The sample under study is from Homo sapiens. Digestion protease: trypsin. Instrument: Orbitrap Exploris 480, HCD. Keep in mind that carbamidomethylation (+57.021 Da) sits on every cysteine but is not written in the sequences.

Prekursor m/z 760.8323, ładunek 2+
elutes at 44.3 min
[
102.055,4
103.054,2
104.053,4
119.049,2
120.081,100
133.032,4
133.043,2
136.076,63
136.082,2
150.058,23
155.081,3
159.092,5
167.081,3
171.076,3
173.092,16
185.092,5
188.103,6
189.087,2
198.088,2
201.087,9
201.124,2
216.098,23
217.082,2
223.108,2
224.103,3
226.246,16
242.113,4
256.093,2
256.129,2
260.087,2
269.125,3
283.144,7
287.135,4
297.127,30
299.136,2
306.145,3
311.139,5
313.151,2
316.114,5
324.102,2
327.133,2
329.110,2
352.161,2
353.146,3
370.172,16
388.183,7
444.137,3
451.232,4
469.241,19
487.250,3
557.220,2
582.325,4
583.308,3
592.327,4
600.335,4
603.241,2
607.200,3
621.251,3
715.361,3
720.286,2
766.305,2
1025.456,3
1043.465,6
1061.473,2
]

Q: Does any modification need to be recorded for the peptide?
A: No, there is none to report.

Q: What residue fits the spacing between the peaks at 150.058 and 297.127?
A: Between the peaks lies a gap of 147.069, matching phenylalanine (F), for which the residue mass is 147.068.

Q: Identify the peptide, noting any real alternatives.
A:
1. NTATVLDSDGSYFM	99%

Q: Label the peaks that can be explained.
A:
m/z 104.053: M immonium
m/z 120.081: F immonium
m/z 136.076: Y immonium
m/z 150.058: y1
m/z 155.081: int TA-H2O
m/z 173.092: int TA
m/z 188.103: a2
m/z 198.088: b2-H2O
m/z 201.124: int TV
m/z 216.098: b2
m/z 260.087: int SDG
m/z 269.125: b3-H2O
m/z 283.144: int YF-CO
m/z 287.135: b3
m/z 297.127: y2
m/z 311.139: int YF
m/z 370.172: b4-H2O
m/z 388.183: b4
m/z 469.241: b5-H2O
m/z 487.250: b5
m/z 582.325: b6-H2O
m/z 583.308: b6-NH3
m/z 600.335: b6
m/z 715.361: b7
m/z 1043.465: b11-H2O
m/z 1061.473: b11